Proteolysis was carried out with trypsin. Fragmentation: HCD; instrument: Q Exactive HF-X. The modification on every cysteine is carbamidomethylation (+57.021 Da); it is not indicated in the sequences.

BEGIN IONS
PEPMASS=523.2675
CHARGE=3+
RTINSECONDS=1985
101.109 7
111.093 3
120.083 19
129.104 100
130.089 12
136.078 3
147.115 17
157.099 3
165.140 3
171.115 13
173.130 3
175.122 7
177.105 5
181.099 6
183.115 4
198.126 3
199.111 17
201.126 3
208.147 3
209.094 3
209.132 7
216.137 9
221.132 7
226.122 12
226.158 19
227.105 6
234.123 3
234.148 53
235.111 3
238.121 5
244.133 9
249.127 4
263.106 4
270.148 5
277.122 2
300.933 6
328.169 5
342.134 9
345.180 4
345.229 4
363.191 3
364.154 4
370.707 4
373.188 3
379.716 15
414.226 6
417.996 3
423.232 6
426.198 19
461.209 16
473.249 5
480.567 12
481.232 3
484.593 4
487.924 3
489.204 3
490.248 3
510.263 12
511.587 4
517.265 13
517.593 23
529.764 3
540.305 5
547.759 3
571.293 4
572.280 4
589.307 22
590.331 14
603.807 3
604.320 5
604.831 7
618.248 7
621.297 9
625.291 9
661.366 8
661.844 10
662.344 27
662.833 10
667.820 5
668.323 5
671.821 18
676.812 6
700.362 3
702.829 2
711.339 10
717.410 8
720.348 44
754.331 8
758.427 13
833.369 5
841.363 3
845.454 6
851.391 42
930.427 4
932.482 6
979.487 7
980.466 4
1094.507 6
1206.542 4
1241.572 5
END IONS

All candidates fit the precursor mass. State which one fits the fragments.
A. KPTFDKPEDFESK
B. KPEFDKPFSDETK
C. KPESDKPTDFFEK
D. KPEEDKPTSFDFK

Answer: A (KPTFDKPEDFESK). The counts of b and y ions that match are 21 for A, 5 for B, 6 for C and 5 for D.

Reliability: secure
Peak labels:
* 101.109 = a1
* 120.083 = F immonium
* 129.104 = y1-H2O
* 130.089 = y1-NH3
* 147.115 = y1
* 171.115 = int PT-CO
* 181.099 = int PT-H2O
* 199.111 = int PT
* 208.147 = b2-H2O
* 209.094 = int PE-H2O
* 209.132 = b2-NH3
* 216.137 = y2-H2O
* 221.132 = int TF-CO
* 226.158 = b2
* 227.105 = int PE
* 234.148 = y2
* 235.111 = int FD-CO
* 244.133 = int DK
* 249.127 = int TF
* 263.106 = int FD
* 277.122 = int FE
* 342.134 = int PED
* 345.180 = y3-H2O
* 363.191 = y3
* 364.154 = int TFD
* 426.198 = y7²⁺
* 461.209 = int PTFD
* 480.567 = y12³⁺
* 489.204 = int PEDF
* 490.248 = y8²⁺
* 510.263 = y4
* 517.265 = precursor-H2O³⁺
* 517.593 = precursor-NH3³⁺
* 529.764 = b9²⁺
* 547.759 = y9²⁺
* 571.293 = b5-H2O
* 572.280 = b5-NH3
* 589.307 = b5
* 618.248 = int PEDFE
* 621.297 = y10²⁺
* 625.291 = y5
* 667.820 = b11²⁺
* 668.323 = b11²⁺+i
* 671.821 = y11²⁺
* 702.829 = b12-NH3²⁺
* 711.339 = b12²⁺
* 717.410 = b6
* 720.348 = y12²⁺
* 754.331 = y6
* 833.369 = y7-H2O
* 851.391 = y7
* 979.487 = y8
* 1094.507 = y9
* 1241.572 = y10